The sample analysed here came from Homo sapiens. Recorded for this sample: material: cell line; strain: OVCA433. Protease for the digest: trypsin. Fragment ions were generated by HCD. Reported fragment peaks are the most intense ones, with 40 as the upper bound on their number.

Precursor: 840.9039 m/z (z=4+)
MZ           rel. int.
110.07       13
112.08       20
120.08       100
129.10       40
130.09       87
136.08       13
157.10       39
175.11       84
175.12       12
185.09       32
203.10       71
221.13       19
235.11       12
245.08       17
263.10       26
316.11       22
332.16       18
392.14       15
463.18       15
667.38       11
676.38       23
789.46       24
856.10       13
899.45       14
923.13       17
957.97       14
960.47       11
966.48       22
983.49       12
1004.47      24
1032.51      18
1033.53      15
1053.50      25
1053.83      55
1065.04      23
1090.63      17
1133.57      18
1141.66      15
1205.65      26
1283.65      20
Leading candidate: TTFDEAMADLHTLSEDSYKDSTLIM[Oxidation]QLLR
Confidence in the match: 0.90
Not ruled out: none found
Mods: oxidation on M25
Calculated monoisotopic mass: 3359.5901 Da
Share of listed intensity explained: 70%
Bonds covered: 13 of 28
Protein match: 14-3-3 protein sigma (SFN, P31947)
Residues: 196-224
Protein's organism: Homo sapiens
Neutral mass: 3359.586 Da
Order taken from the database: D4-E5, M7-L10, T12-L13, S14-Y18, S21-L23, M25-L28
What each peak is:
110.07 H immonium
120.08 F immonium
136.08 Y immonium
175.11 a2
175.12 y1
185.09 b2-H2O
203.10 b2
235.11 int(FD-CO)
245.08 int(DE)
263.10 int(FD)
316.11 int(DEA)
332.16 b3-H2O
392.14 int(FDE)
463.18 int(FDEA)
667.38 y11 2+
676.38 y5
789.46 y6
899.45 y23 3+
923.13 y24 3+
957.97 y16 2+
1004.47 y26 3+
1053.50 y27 3+
1053.83 y27 3+ iso1
1065.04 y18 2+
1090.63 y9
1133.57 y19 2+
1141.66 y10-CH4SO
1205.65 y10